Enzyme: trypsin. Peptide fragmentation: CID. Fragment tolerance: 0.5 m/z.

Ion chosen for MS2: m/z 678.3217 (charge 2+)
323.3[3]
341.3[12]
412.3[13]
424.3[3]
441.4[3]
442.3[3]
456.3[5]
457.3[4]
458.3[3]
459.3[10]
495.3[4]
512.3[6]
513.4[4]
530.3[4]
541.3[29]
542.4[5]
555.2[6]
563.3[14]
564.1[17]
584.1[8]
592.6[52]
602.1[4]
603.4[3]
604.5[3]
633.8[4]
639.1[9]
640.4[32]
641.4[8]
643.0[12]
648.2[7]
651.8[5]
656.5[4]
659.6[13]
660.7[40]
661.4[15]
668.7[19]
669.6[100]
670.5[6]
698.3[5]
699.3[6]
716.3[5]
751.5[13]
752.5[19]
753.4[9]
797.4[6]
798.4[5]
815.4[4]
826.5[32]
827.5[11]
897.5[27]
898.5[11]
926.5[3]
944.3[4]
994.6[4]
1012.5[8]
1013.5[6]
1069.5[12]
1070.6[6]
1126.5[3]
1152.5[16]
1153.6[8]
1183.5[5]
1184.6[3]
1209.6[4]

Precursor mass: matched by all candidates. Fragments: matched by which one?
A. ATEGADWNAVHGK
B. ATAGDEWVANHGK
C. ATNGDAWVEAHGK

Answer: C
Looking at matched b and y ions, we get 7 for A, 6 for B and 18 for C.

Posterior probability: 99%
Peak identities:
669.6 → prec-H2O(2+)
592.6 → y11(2+)
640.4 → y6
826.5 → y7
541.3 → y5
897.5 → y8
1152.5 → b11
412.3 → y4
643.0 → y12(2+)
341.3 → y3
1069.5 → y10
898.5 → y8 M+1
827.5 → y7 M+1
459.3 → b5
1012.5 → y9
641.4 → y6 M+1
1153.6 → b11 M+1
797.4 → b8-H2O
699.3 → b7-NH3
1013.5 → y9 M+1
512.3 → b6-H2O
1070.6 → y10 M+1
716.3 → b7
1183.5 → y11
698.3 → b7-H2O
542.4 → y5 M+1
994.6 → y9-H2O
815.4 → b8
944.3 → b9
530.3 → b6
1209.6 → b12
1184.6 → y11 M+1
926.5 → b9-H2O